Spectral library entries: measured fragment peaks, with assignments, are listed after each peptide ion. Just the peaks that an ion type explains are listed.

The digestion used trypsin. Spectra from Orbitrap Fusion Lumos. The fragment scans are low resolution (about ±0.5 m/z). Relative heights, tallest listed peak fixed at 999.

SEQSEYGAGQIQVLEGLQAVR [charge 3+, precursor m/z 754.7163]
345.23 168 y3+ or b3+
473.31 159 y4+
543.33 111 b5-H2O+
561.20 119 b5+
586.36 144 y5+
643.47 685 y6+
724.42 159 b6+
732.47 93 y14-H2O++
772.47 708 y7+
852.39 138 b8+
885.57 999 y8+
891.32 107 b9-H2O+
950.52 112 b18-H2O++ or y18-H2O++
984.62 596 y9+
1037.46 248 b10+
1095.67 144 y10-NH3+
1112.70 553 y10+
1150.56 137 b11+
1225.81 194 y11+
1278.65 154 b12+
Reliability: 99%

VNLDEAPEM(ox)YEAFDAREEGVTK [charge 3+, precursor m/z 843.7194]
214.09 200 b2+
831.57 100 y14++
889.61 184 y8+
935.70 91 y16-H2O++
944.70 999 y16++
980.15 422 y17++
1004.70 110 y9+
1044.78 166 y18++
1102.25 358 y19++
1151.63 101 y10+
1222.74 180 y11+
1351.79 111 y12+
1514.78 124 y13+
Reliability: 99%